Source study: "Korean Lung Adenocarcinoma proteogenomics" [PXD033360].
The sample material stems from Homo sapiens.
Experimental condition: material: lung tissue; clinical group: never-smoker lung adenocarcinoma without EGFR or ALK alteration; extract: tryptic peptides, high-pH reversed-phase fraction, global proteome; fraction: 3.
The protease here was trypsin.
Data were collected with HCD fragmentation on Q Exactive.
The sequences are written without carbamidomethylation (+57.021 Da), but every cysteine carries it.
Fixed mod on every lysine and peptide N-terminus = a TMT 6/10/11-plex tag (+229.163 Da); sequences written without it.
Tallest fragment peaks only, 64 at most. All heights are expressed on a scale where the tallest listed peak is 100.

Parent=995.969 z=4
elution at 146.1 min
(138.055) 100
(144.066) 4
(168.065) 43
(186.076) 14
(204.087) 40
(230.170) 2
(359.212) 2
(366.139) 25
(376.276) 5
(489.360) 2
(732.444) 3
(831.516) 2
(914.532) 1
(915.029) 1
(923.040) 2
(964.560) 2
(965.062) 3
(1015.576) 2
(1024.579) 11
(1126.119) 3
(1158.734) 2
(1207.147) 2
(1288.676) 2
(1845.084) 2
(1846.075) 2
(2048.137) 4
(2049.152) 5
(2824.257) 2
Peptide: EVNDTLLVNELK with an N-glycan of about 2134 Da, composition not settled, taking the precursor as the M+2 isotope peak (confidence 0.90)
Neutral mass: 3979.847 Da
Explained peaks: 138.06 ox HexNAc fragment | 144.07 ox HexNAc fragment | 168.07 ox HexNAc-2H2O | 186.08 ox HexNAc-H2O | 204.09 ox HexNAc | 230.17 intact tag | 359.21 b1 | 366.14 ox HexHexNAc | 376.28 y1 | 489.36 y2 | 732.44 y4 | 831.52 y5 | 923.04 Y0^2 | 1024.58 Y1^2 | 1126.12 Y2^2 | 1158.73 y8 | 1207.15 Y3^2 | 1845.08 Y0 | 1846.08 Y0 13C | 2048.14 Y1 | 2049.15 Y1 13C